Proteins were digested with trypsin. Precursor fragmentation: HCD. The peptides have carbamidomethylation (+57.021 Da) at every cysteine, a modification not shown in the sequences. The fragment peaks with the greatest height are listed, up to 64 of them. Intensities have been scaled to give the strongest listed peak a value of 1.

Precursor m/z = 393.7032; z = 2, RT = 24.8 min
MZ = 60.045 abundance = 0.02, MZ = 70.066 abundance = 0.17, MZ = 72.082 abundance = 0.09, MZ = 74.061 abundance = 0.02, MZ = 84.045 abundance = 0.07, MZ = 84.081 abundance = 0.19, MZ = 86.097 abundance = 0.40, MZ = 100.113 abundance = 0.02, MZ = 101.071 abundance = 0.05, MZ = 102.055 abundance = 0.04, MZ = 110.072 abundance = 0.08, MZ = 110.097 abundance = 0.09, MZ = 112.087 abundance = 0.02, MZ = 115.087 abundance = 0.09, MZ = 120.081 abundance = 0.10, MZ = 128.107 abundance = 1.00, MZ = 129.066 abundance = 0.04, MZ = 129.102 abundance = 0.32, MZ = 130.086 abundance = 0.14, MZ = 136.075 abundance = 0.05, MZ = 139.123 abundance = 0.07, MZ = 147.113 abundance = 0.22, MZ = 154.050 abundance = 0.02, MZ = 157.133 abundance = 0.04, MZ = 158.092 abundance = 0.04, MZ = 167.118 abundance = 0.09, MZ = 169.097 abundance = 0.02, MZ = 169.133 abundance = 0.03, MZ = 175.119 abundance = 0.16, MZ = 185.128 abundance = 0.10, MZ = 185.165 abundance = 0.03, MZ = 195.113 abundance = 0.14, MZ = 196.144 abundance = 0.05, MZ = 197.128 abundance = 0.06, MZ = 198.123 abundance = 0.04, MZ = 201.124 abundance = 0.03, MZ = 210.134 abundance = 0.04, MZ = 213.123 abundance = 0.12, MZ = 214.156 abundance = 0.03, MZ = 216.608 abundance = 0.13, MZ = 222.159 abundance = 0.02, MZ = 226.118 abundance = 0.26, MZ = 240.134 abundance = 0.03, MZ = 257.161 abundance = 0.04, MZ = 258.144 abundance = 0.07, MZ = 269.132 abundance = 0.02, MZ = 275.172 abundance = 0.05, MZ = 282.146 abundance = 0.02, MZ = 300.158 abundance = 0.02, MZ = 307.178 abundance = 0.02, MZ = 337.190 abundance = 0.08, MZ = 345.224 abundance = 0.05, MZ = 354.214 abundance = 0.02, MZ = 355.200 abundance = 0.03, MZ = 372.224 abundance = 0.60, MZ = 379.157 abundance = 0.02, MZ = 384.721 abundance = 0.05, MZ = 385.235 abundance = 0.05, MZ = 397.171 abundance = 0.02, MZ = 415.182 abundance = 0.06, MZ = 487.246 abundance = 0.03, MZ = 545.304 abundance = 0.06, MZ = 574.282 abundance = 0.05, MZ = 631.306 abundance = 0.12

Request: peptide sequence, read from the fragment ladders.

The 2+ precursor ion, m/z 393.7032, has neutral mass 785.392 Da.

Here is the y series, read from the C-terminus and starting from water plus a proton (19.018):
y1 147.113: +128.095 = K
y2 275.172: +128.059 = Q
y3 372.224: +97.052 = P
y4 487.246: +115.022 = D
y5 574.282: +87.036 = S
y6 631.306: +57.024 = G
Step from the last y ion to MH+: 155.09 = L/I with the terminal +42.01

b fragments, read from the N-terminus, starting with one proton (1.007):
b? 213.123: +212.116 = residues not identified by this step
b? 300.158: +87.035 = S
b? 415.182: +115.024 = D
Whole peptide (MH+, less water) minus the last b ion: 353.21 = residues not identified by this step

Peptide match [Acetyl]-LGSDPQK; calc. mass 785.392 Da. The masses do not tell L from I, so that choice is not read from the ladders.

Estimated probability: 0.90
Peak labels: 60.05: S immonium | 70.07: P immonium | 84.05: Q-NH3 immonium | 84.08: K-NH3 immonium | 86.10: L/I immonium | 101.07: Q immonium | 128.11: a1 | 129.10: y1-H2O | 130.09: y1-NH3 | 147.11: y1 | 185.13: a2 | 195.11: b2-H2O | 198.12: int. PQ-CO | 213.12: b2 | 226.12: int. PQ | 257.16: y2-H2O | 258.14: y2-NH3 | 275.17: y2 | 282.15: b3-H2O | 300.16: b3 | 354.21: y3-H2O | 355.20: y3-NH3 | 372.22: y3 | 397.17: b4-H2O | 415.18: b4 | 487.25: y4 | 574.28: y5 | 631.31: y6